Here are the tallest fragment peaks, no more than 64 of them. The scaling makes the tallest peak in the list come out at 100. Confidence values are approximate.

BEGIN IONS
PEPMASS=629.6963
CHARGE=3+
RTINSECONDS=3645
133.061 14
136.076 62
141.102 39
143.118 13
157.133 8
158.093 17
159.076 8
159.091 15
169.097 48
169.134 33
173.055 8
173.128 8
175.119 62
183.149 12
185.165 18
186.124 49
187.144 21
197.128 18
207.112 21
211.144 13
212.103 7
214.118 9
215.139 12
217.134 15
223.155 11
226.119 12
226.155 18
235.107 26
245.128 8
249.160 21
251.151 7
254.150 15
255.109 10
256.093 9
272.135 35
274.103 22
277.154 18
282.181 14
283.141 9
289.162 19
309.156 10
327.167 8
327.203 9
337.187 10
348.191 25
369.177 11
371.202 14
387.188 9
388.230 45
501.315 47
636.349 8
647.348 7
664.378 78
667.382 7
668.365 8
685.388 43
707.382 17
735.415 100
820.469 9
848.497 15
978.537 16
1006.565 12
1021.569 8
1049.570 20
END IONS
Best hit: GDTIK[Carbamidomethyl]LPVGTIAYLVNR, probability 75%
Measured neutral mass: 1886.067 Da
Fragment annotation: y6 (735.42) | y5 (664.38) | imm(Y) (136.08) | y1 (175.12) | int(VN-CO) (186.12) | y4 (501.32) | y3 (388.23) | b6 (685.39) | y2-NH3 (272.14) | int(PV-CO) (169.13) | int(AY) (235.11) | int(IAY) (348.19) | b3 (274.10) | int(AY-CO) (207.11) | int(TI-CO) (187.14) | int(YL-CO) (249.16) | y2 (289.16) | int(PV) (197.13) | int(YL) (277.15) | y1-NH3 (158.09) | int(PVG) (254.15) | y7 (848.50) | y3-NH3 (371.20) | int(LP) (211.14) | int(TI) (215.14) | y9 (1006.57) | int(LP-CO) (183.15) | b4-H2O (369.18) | int(VN) (214.12) | int(LVN) (327.20) | b4 (387.19) | b3-H2O (256.09) | b6-NH3 (668.37) | b10-H2O (1021.57) | int(GT) (159.08) | b2 (173.06) | b6-H2O (667.38) | y5-NH3 (647.35)

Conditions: Peptides were generated by digestion with trypsin. Fragmentation technique: HCD.